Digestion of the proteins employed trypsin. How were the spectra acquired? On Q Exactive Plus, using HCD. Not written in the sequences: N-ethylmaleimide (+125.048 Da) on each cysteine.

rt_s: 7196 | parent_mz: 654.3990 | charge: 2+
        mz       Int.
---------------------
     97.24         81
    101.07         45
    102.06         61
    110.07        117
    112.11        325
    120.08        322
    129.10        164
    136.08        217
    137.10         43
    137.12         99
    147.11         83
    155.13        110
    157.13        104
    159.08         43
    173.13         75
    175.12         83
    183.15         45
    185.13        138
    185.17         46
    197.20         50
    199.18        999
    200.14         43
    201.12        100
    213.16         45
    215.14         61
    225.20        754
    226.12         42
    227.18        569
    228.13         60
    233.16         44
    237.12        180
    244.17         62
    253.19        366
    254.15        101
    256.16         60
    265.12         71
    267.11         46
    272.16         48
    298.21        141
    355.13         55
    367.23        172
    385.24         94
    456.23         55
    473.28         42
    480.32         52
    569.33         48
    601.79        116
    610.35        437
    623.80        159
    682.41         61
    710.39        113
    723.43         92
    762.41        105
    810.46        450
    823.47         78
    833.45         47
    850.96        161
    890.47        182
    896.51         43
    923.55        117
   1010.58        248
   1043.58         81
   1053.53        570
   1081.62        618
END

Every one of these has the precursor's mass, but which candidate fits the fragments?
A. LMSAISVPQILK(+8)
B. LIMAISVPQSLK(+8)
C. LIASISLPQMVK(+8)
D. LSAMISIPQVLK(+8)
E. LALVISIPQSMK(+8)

Best fit: C

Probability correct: 0.99
Peak annotations:
199.18	a2
1081.62	y10
227.18	b2
810.46	y7
610.35	y5
1010.58	y9
367.23	b4-H2O
298.21	b3
185.13	internal IA
923.55	b9
155.13	y1
157.13	internal IA-CO
254.15	internal IAS-H2O
201.12	internal SI
137.12	y1-H2O
385.24	b4
723.43	y6
173.13	internal SI-CO
456.23	internal PQMV
480.32	b5-H2O
272.16	internal IAS
101.07	Imm-Q
159.08	internal AS
226.12	internal PQ